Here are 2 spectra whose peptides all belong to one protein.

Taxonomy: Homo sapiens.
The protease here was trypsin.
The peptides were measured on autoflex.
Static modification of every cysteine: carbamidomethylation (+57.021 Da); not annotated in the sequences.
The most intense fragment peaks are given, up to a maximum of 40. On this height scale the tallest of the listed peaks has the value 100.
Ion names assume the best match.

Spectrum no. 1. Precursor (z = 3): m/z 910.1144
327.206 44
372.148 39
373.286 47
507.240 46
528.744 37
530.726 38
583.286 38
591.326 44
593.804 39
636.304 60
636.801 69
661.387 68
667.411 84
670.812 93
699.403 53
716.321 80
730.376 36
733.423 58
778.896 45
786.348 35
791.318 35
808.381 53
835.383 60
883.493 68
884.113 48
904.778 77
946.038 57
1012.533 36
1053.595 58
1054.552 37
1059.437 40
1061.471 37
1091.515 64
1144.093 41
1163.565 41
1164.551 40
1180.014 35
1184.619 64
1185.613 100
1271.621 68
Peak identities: 667.411 (y5), 716.321 (b12^2+), 636.801 (b11^2+ iso1), 1271.621 (b11), 883.493 (y7), 1184.619 (y10), 636.304 (b11^2+), 808.381 (b14^2+), 373.286 (y3), 778.896 (y13^2+), 1059.437 (b9), 1012.533 (y8), 786.348 (b6)
Proposed peptide: HIFWSDSGELVCIATEESFFILK [99%]

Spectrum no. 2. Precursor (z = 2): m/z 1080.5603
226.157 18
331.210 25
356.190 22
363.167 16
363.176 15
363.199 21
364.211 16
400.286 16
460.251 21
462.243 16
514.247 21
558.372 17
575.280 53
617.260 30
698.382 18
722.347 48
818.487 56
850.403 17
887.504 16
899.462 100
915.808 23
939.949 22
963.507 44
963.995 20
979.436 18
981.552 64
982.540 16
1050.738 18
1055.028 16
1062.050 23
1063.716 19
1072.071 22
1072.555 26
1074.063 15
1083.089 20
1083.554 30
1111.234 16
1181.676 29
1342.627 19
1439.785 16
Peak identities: 899.462 (y17^2+), 981.552 (y9), 818.487 (y8), 575.280 (b5), 722.347 (b6), 963.507 (y18^2+), 1181.676 (y11), 331.210 (y3), 363.199 (b3), 460.251 (b4), 1342.627 (b12), 979.436 (b9), 850.403 (b8)
Proposed peptide: SFKPDFGAESIYGGFLLGVR [99%]

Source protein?
Coatomer subunit beta' (COPB2, P35606).

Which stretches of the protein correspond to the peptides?
SFKPDFGAESIYGGFLLGVR (423-442), HIFWSDSGELVCIATEESFFILK (467-489).

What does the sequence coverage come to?
5% of the protein: 43 of 906 residues.